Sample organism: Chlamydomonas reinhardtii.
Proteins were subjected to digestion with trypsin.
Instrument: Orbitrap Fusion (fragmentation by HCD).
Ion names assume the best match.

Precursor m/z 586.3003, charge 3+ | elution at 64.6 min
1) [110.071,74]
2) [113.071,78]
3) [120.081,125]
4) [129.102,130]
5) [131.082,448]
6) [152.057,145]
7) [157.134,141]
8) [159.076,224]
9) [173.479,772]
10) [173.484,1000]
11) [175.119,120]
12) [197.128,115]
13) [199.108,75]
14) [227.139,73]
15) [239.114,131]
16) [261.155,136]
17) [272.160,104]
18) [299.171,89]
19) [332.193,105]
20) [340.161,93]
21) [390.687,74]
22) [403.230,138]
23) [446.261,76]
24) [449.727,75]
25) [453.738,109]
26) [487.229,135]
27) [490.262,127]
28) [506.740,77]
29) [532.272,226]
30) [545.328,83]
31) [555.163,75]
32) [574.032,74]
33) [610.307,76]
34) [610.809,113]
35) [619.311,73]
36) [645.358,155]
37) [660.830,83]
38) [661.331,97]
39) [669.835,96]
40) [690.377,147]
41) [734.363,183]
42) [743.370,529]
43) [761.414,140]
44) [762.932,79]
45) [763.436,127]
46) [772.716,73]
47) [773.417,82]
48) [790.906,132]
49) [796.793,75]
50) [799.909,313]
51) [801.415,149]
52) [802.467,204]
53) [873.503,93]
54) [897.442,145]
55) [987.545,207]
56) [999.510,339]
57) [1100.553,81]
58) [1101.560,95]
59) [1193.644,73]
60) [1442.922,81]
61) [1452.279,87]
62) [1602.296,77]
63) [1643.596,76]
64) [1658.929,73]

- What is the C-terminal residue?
  Lysine, i.e. K.

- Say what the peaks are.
  261.16 -> y2 +NK, 131.08 -> y2^2+, 332.19 -> y3 +A, 403.23 -> y4 +A, 532.27 -> y5 +E, 645.36 -> y6 +L, 773.42 -> y7 +Q, 999.51 -> y9 +PE, 1100.55 -> y10 +T, 619.31 -> y11^2+ +H, 669.84 -> y12^2+ +T, 743.37 -> y13^2+ +F, 799.91 -> y14^2+ +I, 159.08 -> b2 +SA, 272.16 -> b3 +I, 129.10 -> y1-H2O, 610.31 -> y11-H2O^2+, 660.83 -> y12-H2O^2+, 734.36 -> y13-H2O^2+, 790.91 -> y14-H2O^2+, 199.11 -> internal TP, 239.11 -> internal TH, 340.16 -> internal THT, 487.23 -> internal FTHT, 110.07 -> imm(H), 120.08 -> imm(F), 610.81 -> y11-H2O^2+ isotope, 661.33 -> y12-H2O^2+ isotope, 1101.56 -> y10 isotope

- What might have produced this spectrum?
  SAIFTHTPEQLEAANK (confidence 0.99)

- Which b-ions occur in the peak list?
  b2 and b3.

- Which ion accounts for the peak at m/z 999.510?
  It is y9 at m/z 999.510: the last 9 residues (PEQLEAANK), charge 1+.

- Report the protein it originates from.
  peptidylprolyl isomerase (CHLRE_01g012150v5, A0A2K3E5I4), residues 264 to 279.